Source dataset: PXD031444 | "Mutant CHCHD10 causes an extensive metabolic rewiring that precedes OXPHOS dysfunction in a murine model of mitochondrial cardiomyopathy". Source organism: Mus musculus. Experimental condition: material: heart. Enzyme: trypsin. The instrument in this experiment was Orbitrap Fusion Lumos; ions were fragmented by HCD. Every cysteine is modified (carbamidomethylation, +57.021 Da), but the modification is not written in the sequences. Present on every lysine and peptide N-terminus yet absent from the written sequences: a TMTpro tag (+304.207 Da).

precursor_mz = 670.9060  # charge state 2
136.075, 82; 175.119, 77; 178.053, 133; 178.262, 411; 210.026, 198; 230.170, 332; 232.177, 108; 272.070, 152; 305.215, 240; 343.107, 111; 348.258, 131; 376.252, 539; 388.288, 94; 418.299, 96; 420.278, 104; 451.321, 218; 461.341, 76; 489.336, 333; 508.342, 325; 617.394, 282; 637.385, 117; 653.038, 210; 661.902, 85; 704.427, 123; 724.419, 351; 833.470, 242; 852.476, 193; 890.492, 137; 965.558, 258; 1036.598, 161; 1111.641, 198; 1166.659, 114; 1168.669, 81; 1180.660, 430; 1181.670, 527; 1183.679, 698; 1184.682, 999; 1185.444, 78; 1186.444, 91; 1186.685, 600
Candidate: ALQSEGK
Reliability: very strong, 99%
Chemical formula: C46[13C]14H103N11[15N]4O18
Matched intensity: 37%
Bonds covered: 6 of 6
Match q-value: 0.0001
Observed mass: 1339.797 Da
Residues whose order the peaks leave open: none
Peak annotations: 305.215 is whole tag, 348.258 is a1, 376.252 is b1, 451.321 is y1, 461.341 is a2, 489.336 is b2, 508.342 is y2, 617.394 is b3, 637.385 is y3, 661.902 is prec-H2O++, 704.427 is b4, 724.419 is y4, 833.470 is b5, 852.476 is y5, 890.492 is b6, 965.558 is y6